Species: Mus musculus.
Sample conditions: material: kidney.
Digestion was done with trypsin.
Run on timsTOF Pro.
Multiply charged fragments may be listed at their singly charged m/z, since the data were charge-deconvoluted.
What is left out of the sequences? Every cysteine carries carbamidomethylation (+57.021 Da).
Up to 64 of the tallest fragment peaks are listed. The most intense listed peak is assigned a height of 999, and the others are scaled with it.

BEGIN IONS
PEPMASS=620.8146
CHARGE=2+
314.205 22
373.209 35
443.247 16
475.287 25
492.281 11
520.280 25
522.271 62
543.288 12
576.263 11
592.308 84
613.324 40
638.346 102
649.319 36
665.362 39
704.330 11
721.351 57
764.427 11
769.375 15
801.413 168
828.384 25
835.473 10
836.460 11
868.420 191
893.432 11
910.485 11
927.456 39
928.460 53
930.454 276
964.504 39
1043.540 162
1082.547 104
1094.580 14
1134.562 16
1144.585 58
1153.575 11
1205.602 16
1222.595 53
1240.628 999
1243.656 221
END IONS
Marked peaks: 592.31 y5+, 721.35 y6+, 868.42 y7+, 1082.55 y8+, 1153.58 y9+, 373.21 b3+, 520.28 b4+, 649.32 b5+, 893.43 b7+, 704.33 y6-NH3+, 492.28 a4+, 1240.63 parent+
Leading candidate: SAK[+86.0368]FEPFSNK
Confidence in the match: 0.90
Not ruled out: none found
Elemental formula: C57H85N13O18 | Monoisotopic mass: 1239.6136 Da | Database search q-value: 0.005 | Protein's organism: Mus musculus | Precursor neutral mass: 1239.615 Da | Specificity: one end was not made by the enzyme